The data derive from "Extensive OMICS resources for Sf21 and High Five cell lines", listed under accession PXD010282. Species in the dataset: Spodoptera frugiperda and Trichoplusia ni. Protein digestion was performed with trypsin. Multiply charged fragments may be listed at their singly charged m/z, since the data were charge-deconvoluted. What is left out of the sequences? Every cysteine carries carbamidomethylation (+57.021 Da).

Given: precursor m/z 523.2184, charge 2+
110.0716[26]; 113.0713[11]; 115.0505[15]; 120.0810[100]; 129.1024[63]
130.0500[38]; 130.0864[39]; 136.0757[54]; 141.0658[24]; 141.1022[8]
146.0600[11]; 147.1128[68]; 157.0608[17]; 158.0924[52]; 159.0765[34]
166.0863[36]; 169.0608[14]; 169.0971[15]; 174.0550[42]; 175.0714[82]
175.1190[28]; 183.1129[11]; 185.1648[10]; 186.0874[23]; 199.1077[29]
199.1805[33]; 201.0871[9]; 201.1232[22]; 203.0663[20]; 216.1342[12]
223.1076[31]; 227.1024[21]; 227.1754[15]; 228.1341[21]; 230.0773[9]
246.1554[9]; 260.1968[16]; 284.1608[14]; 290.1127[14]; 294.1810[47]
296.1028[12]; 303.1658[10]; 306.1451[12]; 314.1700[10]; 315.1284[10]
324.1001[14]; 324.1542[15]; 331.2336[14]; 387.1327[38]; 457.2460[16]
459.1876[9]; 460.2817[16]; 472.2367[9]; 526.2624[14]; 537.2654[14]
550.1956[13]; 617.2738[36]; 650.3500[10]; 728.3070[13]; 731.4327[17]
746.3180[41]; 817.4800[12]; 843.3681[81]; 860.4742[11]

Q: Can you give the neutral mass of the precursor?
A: With 1.00728 as the proton mass, (m/z − 1.00728) × 2 = 1044.422 Da.

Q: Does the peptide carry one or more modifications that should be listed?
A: No, nothing to report.

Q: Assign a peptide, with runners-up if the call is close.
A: DSPECYFK
Match probability: 99%

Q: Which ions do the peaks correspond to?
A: 120.0810 [F immonium]; 129.1024 [y1-18]; 130.0864 [y1-17]; 136.0757 [Y immonium]; 147.1128 [y1]; 175.0714 [a2]; 203.0663 [b2]; 294.1810 [y2]; 387.1327 [int. PEC]; 457.2460 [y3]; 550.1956 [int. PECY]; 617.2738 [y4]; 728.3070 [y5-18]; 746.3180 [y5]; 843.3681 [y6]

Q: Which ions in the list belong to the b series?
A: b2.